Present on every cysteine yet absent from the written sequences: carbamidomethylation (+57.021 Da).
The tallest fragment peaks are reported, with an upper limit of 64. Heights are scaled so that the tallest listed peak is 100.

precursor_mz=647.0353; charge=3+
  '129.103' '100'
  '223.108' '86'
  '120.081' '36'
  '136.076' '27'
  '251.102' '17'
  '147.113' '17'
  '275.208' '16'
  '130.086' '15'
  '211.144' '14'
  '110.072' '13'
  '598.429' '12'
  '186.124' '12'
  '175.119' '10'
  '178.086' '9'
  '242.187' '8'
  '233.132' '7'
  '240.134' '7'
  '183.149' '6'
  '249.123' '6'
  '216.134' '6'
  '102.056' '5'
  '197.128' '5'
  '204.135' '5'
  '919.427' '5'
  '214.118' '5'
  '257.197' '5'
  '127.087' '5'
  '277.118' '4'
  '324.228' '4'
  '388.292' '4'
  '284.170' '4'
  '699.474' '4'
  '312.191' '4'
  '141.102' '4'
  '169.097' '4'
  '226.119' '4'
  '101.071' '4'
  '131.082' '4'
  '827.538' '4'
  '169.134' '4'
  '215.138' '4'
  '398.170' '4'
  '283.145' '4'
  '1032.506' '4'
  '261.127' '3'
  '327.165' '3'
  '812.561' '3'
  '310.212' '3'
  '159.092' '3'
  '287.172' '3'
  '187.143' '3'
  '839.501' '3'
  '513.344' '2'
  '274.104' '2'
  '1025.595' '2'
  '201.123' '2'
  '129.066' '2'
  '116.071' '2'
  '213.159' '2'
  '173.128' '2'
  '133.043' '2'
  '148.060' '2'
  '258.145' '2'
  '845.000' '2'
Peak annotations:
147.113 → y1 +K
275.208 → y2 +K
388.292 → y3 +I
598.429 → y5 +PL
699.474 → y6 +T
812.561 → y7 +L
845.000 → y14++
251.102 → b2 +SY
398.170 → b3 +F
129.103 → y1-H2O
130.086 → y1-NH3
257.197 → y2-H2O
223.108 → a2
183.149 → int. PL-CO
187.143 → int. LT-CO
197.128 → int. LT-H2O
211.144 → int. PL
215.138 → int. LT
216.134 → int. KS
240.134 → int. EK-H2O
242.187 → int. IK
249.123 → int. FE-CO
258.145 → int. EK
277.118 → int. FE
312.191 → int. LTP
324.228 → int. PLI
101.071 → Imm-Q
102.056 → Imm-E
120.081 → Imm-F
136.076 → Imm-Y
Candidates, best first:
1. SYFEKSKEQLTPLIKK, 99%
Error: +0.8 ppm; Intensity explained: 75%; From protein: Apolipoprotein A-II (APOA2, P02652); Taxon: Homo sapiens; Precursor neutral mass: 1938.084 Da

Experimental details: The sample analysed here came from Homo sapiens. Recorded for this sample: material: peripheral blood mononuclear cells; treatment: untreated control; extract: cytoplasmic proteins; method: LC-MS/MS, Q Exactive. Proteins were proteolysed with trypsin. Fragmentation technique: HCD.